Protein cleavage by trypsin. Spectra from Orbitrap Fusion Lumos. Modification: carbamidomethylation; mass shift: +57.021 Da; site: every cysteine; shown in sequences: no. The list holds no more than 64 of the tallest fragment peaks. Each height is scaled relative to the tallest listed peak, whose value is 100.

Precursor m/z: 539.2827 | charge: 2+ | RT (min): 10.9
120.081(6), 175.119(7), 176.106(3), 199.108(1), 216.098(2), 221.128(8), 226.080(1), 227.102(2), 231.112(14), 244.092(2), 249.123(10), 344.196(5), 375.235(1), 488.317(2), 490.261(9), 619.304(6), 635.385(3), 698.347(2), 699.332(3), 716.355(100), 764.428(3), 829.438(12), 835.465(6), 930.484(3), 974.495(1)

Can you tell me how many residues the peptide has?
Its length is 9 residues.

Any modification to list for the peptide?
No reportable modification.

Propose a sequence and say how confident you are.
1. FTIPESLDR (99%)

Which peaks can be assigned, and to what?
120.081,immonium F
175.119,y1
199.108,int PE-CO
221.128,a2
227.102,int PE
231.112,b2-H2O
249.123,b2
344.196,b3-H2O
490.261,y4
619.304,y5
698.347,y6-H2O
699.332,y6-NH3
716.355,y6
829.438,y7
930.484,y8